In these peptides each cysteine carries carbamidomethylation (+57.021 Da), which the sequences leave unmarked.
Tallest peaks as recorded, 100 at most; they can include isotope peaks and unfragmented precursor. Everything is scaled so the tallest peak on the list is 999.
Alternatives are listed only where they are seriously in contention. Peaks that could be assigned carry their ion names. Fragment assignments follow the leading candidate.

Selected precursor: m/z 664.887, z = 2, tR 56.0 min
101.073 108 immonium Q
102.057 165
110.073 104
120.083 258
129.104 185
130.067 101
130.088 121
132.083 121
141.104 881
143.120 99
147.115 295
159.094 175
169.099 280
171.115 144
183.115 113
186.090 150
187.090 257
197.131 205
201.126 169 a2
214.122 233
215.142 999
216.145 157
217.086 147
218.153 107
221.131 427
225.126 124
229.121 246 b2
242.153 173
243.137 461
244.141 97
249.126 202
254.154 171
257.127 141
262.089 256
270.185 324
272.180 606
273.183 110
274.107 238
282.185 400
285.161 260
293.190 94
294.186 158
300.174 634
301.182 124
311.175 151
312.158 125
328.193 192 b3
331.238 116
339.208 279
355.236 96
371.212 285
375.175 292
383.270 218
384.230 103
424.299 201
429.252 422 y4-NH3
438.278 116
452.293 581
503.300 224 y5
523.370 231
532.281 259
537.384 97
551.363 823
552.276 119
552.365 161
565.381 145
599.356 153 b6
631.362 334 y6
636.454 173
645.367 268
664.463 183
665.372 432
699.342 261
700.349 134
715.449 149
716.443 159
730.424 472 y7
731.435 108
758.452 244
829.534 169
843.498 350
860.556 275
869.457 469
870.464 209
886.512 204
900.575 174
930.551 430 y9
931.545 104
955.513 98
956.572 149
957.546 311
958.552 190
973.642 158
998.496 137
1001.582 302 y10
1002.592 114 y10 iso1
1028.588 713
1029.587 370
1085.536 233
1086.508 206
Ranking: {"LDVASLVQGTGIR": "90%"}
Modified residues: none; Formula: C57H101N17O19; Calculated mass: 1327.7460 Da; Explained intensity: 13%; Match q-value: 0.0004; Precursor neutral mass: 1327.759 Da
Probable second peptide in the scan: LWAAQLINAAEK (2+), giving y1 147.115, b2 300.174, b3 371.212, y5 532.281, y6 645.367, y7 758.452, y8 886.512, y9 957.546, y10 1028.588

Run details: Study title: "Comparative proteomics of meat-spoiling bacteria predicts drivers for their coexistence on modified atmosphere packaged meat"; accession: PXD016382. Recorded for this sample: material: bacterial cells; medium: meat simulation medium; time: exponential growth phase. For digestion, trypsin was used. MS2 spectra: HCD, acquired on Q Exactive HF-X.